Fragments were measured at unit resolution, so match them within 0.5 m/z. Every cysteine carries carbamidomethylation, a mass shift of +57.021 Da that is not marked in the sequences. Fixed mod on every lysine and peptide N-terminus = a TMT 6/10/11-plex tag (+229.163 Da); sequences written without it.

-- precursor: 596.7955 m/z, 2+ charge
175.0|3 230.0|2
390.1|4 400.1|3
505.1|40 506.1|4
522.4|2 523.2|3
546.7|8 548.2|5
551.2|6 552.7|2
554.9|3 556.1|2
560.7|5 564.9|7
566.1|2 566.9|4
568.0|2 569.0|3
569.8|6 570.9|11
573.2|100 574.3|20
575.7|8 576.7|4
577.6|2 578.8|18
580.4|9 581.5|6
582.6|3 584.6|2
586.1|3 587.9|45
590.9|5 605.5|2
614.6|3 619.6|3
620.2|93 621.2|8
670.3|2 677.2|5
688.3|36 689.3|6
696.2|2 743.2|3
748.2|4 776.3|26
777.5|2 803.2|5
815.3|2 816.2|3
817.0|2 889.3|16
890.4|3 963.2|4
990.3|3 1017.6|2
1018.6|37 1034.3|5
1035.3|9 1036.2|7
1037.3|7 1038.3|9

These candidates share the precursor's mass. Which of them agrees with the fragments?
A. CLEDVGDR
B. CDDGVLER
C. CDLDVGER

Pick B, CDDGVLER. Matched b and y ions by option: 4 for A, 11 for B and 8 for C.

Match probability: 99%
Peak assignments:
175.0,y1
390.1,b1
400.1,y3-NH3
505.1,b2
506.1,b2 isotope
573.2,y5
574.3,y5 isotope
587.9,precursor-H2O²⁺
620.2,b3
621.2,b3 isotope
670.3,y6-H2O
677.2,b4
688.3,y6
689.3,y6 isotope
776.3,b5
889.3,b6
890.4,b6 isotope